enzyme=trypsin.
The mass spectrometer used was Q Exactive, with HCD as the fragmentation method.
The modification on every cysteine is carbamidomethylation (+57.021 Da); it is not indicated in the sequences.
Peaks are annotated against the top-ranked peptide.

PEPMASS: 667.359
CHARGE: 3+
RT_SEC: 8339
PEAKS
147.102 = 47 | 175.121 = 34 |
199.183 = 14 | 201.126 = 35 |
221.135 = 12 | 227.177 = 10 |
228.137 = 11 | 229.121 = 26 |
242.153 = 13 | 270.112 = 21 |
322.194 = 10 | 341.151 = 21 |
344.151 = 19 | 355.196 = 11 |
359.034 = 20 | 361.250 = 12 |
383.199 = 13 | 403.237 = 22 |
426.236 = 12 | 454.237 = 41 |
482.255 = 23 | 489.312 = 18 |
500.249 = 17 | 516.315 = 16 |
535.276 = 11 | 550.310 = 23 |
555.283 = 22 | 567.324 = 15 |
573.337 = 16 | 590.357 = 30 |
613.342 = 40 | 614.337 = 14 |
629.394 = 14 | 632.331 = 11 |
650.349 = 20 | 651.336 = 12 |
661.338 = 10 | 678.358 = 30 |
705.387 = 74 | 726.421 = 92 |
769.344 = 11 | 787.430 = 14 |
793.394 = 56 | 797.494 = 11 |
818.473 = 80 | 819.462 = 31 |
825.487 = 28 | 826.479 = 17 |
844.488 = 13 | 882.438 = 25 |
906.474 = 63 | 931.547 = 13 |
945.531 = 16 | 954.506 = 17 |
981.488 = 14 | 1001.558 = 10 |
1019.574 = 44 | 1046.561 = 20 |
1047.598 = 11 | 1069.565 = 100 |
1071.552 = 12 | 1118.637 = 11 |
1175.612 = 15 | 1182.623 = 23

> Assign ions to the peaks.
- y1+, 175.121
- y3+, 403.237
- b4+, 500.249
- y4+, 550.310
- precursor-H2O+++, 661.338
- y5+, 678.358
- b7+, 769.344
- y6+, 793.394
- b8+, 882.438
- y7+, 906.474
- b9+, 981.488
- y8-H2O+, 1001.558
- y8+, 1019.574
- y9+, 1118.637

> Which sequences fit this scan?
1. EEIQPGDIVIIDQFIDR - 0.99

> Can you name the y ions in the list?
y1, y3, y4, y5, y6, y7, y8 and y9.

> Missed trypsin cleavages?
There are none.

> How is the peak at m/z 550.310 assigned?
The signal at m/z 550.310 corresponds to y4+, namely the last 4 residues (FIDR), charge 1+.